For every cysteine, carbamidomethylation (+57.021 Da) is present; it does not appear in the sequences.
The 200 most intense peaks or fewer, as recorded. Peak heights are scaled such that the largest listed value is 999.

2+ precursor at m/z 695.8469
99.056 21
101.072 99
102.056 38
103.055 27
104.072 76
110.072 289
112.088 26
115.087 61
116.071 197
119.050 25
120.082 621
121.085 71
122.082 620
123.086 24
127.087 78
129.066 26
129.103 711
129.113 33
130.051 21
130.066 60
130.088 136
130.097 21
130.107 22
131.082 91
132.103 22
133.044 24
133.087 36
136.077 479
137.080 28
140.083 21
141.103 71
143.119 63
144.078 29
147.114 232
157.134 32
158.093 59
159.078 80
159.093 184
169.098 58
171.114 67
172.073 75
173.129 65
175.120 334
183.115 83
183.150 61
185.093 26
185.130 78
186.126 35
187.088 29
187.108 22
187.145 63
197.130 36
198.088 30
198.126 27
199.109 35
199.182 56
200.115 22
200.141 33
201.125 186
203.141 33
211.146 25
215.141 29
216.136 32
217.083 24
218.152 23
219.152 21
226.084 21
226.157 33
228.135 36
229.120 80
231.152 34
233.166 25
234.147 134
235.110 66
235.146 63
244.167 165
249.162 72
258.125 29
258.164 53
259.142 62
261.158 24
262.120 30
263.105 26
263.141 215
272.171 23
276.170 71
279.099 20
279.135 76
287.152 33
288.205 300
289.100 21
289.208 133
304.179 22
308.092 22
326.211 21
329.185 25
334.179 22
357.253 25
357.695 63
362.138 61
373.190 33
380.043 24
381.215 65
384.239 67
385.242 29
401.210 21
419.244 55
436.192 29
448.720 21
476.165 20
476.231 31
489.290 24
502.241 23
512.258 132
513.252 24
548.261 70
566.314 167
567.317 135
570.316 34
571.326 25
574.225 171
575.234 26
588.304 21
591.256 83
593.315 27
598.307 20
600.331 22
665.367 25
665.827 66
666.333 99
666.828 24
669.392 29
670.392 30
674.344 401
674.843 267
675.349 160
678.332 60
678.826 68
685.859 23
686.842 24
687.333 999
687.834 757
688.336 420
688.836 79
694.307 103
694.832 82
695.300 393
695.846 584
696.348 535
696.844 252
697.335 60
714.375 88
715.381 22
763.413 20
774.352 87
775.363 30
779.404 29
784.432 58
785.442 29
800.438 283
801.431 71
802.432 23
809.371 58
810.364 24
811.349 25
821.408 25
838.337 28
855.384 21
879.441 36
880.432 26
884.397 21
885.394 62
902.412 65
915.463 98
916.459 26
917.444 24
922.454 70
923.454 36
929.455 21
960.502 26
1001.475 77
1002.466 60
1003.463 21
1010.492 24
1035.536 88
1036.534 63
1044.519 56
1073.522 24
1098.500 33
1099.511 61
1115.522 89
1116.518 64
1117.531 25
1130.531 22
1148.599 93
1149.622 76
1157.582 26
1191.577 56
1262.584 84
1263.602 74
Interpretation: KFNVQFDMFSK
Certainty: 0.99
Next best: n/a
Formula: C65H95N15O17S; Matched intensity: 38%; Bonds covered: 9 of 10; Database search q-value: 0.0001; Organism: Ixodes scapularis; Observed mass: 1389.679 Da
Peak assignments:
m/z 147.11: y1
m/z 234.15: y2
m/z 381.22: y3
m/z 512.26: y4
m/z 774.35: y6
m/z 902.41: y7
m/z 1001.48: y8
m/z 1115.52: y9
m/z 1262.58: y10
m/z 276.17: b2
m/z 489.29: b4
m/z 879.44: b7
m/z 1010.49: b8
m/z 129.10: y1-18
m/z 130.09: y1-17
m/z 216.14: y2-18
m/z 884.40: y7-18
m/z 885.39: y7-17
m/z 1098.50: y9-17
m/z 258.16: b2-18
m/z 259.14: b2-17
m/z 373.19: b3-17
m/z 686.84: prec-18^2+
m/z 687.33: prec-17^2+
m/z 695.85: prec^2+
m/z 101.07: immonium Q
m/z 120.08: immonium F
m/z 121.09: immonium F M+1
m/z 687.83: prec-17^2+ M+1
m/z 688.34: prec-17^2+ M+2
m/z 688.84: prec-17^2+ M+3
m/z 696.35: prec^2+ M+1
m/z 696.84: prec^2+ M+2
m/z 1116.52: y9 M+1
m/z 1117.53: y9 M+2

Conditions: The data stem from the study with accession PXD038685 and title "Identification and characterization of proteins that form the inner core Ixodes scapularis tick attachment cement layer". Species listed for the study: Ixodes scapularis and Oryctolagus cuniculus. Experimental condition: extract: urea protein extract, trypsin digest. Cleaved with trypsin. Which instrument? Q Exactive HF.